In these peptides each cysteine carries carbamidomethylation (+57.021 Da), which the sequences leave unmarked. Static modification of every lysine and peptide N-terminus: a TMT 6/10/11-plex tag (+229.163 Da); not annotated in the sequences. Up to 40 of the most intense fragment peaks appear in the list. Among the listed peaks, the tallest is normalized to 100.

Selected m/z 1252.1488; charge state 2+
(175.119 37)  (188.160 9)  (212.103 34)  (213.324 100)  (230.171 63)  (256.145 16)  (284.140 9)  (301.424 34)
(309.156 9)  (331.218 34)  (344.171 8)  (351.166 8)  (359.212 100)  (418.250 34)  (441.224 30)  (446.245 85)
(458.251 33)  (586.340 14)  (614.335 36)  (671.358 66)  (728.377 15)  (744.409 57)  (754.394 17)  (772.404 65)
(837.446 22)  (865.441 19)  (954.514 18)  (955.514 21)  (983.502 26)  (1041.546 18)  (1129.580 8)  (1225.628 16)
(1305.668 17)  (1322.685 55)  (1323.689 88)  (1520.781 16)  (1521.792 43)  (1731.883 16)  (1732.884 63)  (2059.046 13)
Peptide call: ESPAGTPNPTPPSSPSVGGVPWR (98%)
PTMs: only the fixed ones
Chemical formula: C108[13C]4H172N29[15N]O35
Precursor mass error: +5.0 ppm
Intensity explained: 76%
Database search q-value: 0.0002
From protein: Serine/threonine-protein kinase BRSK2 (Brsk2, Q69Z98)
Residues: 455-477
Species: Mus musculus
Measured neutral mass: 2502.283 Da
Peak labels:
y1 175.12
internal-PN 212.10
whole tag 230.17
internal-PW-CO 256.15
internal-PW 284.14
internal-PNP 309.16
a1 331.22
y2-NH3 344.17
b1 359.21
a2 418.25
y3-NH3 441.22
b2 446.25
y3 458.25
a4 586.34
b4 614.34
b5 671.36
a6 744.41
b6-H2O 754.39
b6 772.40
y9 954.51
y9 isotope 955.51
b8 983.50
y10 1041.55
y12 1225.63
y13-NH3 1305.67
y13 1322.69
y13 isotope 1323.69
y15 1520.78
y17 1731.88

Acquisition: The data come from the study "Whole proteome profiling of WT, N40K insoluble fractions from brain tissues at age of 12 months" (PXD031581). The material is from Mus musculus. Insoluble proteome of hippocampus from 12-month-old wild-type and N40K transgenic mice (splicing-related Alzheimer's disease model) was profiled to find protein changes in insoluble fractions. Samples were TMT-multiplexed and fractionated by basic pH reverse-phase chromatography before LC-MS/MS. The protease here was trypsin. Precursors were fragmented using HCD; instrument: Q Exactive HF.